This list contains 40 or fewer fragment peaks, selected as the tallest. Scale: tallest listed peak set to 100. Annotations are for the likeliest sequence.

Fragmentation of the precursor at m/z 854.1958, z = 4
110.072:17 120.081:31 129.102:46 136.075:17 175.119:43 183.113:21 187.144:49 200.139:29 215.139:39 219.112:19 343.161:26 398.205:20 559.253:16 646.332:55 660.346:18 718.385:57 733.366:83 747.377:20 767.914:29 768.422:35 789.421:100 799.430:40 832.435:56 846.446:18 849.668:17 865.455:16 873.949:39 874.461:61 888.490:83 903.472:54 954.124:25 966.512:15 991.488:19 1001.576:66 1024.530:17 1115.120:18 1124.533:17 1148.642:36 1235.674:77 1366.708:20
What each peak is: 175.119 = y1; 646.332 = y5; 733.366 = y6; 832.435 = y7; 903.472 = y8; 343.161 = internal NVE; 120.081 = imm. F
Proposed peptide: LKPPFPADVGVFGC(pam)PTTVANVETVAVSPTIC(cam)R 25%

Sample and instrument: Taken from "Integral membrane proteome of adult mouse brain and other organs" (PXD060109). Taxon: Mus musculus. The sample: genotype: wild type; material: heart; extract: integral membrane fraction (carbonate-extracted); time: adult. The protein sample was treated with trypsin for digestion.